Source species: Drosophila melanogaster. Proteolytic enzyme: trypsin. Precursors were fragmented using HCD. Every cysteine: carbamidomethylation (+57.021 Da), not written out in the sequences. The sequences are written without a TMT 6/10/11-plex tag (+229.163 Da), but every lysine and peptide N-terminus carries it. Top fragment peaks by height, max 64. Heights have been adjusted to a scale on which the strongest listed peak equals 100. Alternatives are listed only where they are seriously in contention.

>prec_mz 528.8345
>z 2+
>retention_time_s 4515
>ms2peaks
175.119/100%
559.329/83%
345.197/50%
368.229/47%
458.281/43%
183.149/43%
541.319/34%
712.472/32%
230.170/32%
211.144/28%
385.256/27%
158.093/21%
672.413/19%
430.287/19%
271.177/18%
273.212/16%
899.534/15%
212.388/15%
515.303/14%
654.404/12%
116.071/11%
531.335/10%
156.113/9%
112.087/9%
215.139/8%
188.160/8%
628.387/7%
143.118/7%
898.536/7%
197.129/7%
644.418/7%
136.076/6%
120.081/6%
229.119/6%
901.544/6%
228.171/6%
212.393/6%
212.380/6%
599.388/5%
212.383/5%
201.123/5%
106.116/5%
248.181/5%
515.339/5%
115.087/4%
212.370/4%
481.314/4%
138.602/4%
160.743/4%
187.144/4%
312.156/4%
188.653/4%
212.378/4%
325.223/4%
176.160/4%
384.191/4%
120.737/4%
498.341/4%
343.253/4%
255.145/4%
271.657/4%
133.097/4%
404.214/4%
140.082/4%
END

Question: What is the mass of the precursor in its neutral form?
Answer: The neutral mass is 1055.654 Da, from (m/z − 1.00728) × 2.

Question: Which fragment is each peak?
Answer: y1 +R = 175.119; y3 +PL = 385.256; y4 +I = 498.341; y5 +T = 599.388; y6 +I = 712.472; b1 +D = 345.197; b2 +I = 458.281; b3 +T = 559.329; b4 +I = 672.413; y1-NH3 = 158.093; y2-NH3 = 271.177; y3-NH3 = 368.229; y4-NH3 = 481.314; b3-H2O = 541.319; b4-H2O = 654.404; a2 = 430.287; a3 = 531.335; a4 = 644.418; IP-CO internal = 183.149; IT-CO internal = 187.144; IT-H2O internal = 197.129; IP internal = 211.144; IT internal = 215.139; imm R-NH3 = 112.087; tag ion = 230.170

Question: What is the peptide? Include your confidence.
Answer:
1) DITIPLR (0.99)